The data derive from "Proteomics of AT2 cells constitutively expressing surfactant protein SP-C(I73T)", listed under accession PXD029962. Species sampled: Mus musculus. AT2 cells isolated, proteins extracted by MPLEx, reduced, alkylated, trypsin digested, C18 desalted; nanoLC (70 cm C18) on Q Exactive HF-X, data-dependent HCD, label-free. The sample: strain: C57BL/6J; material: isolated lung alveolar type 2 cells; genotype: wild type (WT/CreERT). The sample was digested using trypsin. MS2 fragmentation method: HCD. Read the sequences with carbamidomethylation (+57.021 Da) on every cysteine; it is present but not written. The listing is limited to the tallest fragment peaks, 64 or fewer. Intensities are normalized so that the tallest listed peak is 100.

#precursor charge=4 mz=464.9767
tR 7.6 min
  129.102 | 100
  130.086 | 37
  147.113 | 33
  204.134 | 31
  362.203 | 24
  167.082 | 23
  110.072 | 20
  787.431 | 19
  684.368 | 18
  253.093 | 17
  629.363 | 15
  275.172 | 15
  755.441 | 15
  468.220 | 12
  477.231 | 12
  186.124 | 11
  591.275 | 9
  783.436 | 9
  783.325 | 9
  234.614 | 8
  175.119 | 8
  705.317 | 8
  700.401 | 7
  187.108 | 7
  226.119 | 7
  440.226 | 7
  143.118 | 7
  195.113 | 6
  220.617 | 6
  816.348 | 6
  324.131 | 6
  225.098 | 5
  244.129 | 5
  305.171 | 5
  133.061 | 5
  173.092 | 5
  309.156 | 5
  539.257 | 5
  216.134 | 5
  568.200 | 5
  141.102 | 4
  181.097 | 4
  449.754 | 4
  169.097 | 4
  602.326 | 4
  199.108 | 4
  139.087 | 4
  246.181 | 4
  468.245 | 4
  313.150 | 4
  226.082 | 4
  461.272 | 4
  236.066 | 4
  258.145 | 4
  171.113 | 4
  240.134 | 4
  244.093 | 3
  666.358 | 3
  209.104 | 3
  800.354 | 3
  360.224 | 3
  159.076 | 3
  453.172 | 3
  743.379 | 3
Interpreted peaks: 147.113 (y1 +K), 204.134 (y2 +G), 275.172 (y3 +A), 362.203 (y4 +S), 477.231 (y5 +D), 591.275 (y6 +N), 705.317 (y7 +N), 216.134 (b2 +SK), 468.220 (b4 +DH), 234.614 (b4 2+), 539.257 (b5 +A), 783.325 (b7 +ED), 129.102 (y1-H2O), 130.086 (y1-NH3), 186.124 (y2-H2O), 187.108 (y2-NH3), 258.145 (y3-NH3), 173.092 (y4-NH3 2+), 816.348 (y8-NH3), 199.108 (b2-NH3), 313.150 (b3-H2O), 440.226 (a4), 324.131 (internal DHA), 453.172 (internal DHAE), 110.072 (H immonium)
Interpretation: SKDHAEDKLQNNDSAGK (99%)
Elemental formula: C74H121N25O31
Theoretical neutral mass: 1855.8660 Da
Precursor error: +6.3 ppm
Intensity explained: 59%
Backbone bonds with an ion: 11 of 16
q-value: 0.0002
Taxon: Mus musculus
Neutral mass: 1855.878 Da